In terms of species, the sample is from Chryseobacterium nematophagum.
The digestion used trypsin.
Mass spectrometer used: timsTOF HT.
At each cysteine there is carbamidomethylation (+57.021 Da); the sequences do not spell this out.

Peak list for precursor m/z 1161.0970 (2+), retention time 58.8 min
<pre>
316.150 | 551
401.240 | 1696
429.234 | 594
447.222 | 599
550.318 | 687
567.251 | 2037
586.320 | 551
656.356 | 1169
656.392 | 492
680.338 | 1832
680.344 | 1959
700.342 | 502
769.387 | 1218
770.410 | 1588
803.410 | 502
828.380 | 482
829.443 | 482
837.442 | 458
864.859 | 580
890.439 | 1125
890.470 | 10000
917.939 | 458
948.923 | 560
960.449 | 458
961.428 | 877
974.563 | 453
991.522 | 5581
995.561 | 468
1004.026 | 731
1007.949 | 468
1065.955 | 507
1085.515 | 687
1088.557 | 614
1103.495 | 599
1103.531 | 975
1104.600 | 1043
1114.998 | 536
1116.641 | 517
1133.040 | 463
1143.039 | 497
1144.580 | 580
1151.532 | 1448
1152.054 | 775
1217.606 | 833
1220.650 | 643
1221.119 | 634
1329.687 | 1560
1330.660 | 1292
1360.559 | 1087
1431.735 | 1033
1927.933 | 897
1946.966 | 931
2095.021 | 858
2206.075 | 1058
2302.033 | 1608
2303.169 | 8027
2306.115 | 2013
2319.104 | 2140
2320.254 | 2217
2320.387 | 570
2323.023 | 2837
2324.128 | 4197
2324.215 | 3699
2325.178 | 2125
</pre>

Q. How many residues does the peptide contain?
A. A total of 20 residues.

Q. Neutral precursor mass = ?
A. 2320.179 Da, from (m/z − 1.00728) × 2.

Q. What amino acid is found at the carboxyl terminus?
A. Arginine (R).

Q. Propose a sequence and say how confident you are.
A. ISDLINNGFENITPILDNYR [0.99]

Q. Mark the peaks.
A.
890.47 y7
991.52 y8
567.25 y4
680.34 y5
401.24 a4
770.41 b7
1329.69 y11-H2O
1330.66 b12
656.36 b6
890.44 y15²⁺
1104.60 y9
1103.53 b10
1085.52 b10-H2O
429.23 b4
316.15 b3